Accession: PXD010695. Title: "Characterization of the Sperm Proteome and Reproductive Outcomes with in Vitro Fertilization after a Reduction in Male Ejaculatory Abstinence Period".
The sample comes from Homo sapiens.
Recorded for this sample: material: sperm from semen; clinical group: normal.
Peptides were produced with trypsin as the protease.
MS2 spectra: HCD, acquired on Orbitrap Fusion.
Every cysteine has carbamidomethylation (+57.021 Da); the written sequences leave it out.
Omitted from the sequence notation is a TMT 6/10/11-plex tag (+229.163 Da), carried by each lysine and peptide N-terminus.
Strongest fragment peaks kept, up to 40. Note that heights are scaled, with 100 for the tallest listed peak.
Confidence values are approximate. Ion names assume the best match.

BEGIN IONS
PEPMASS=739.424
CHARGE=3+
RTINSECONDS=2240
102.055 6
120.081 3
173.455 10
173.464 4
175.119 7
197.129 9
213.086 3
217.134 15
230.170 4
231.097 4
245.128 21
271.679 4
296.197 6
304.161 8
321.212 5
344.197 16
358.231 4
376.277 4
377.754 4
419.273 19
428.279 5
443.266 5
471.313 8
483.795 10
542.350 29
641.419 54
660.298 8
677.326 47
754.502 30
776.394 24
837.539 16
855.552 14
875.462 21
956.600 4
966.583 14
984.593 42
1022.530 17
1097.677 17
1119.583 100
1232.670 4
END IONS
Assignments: 175.119 -> y1, 304.161 -> y2, 677.326 -> y5, 776.394 -> y6, 875.462 -> y7, 1022.530 -> y8, 1119.583 -> y9, 1232.670 -> y10, 358.231 -> b1, 471.313 -> b2, 542.350 -> b3, 641.419 -> b4, 754.502 -> b5, 855.552 -> b6, 984.593 -> b7, 1097.677 -> b8, 660.298 -> y5-NH3, 837.539 -> b6-H2O, 966.583 -> b7-H2O, 956.600 -> a7, 197.129 -> internal-VP, 213.086 -> internal-TE-H2O, 217.134 -> internal-PF-CO, 231.097 -> internal-TE, 245.128 -> internal-PF, 296.197 -> internal-VVP, 344.197 -> internal-PFV, 443.266 -> internal-PFVV, 102.055 -> immonium E, 120.081 -> immonium F, 230.170 -> intact tag
Peptide matches:
#1 QLAVLTELPFVVPFEER	0.99
Mods: only the fixed ones
Monoisotopic mass: 2215.2455 Da
Share of listed intensity explained: 90%
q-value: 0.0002
Precursor neutral mass: 2215.250 Da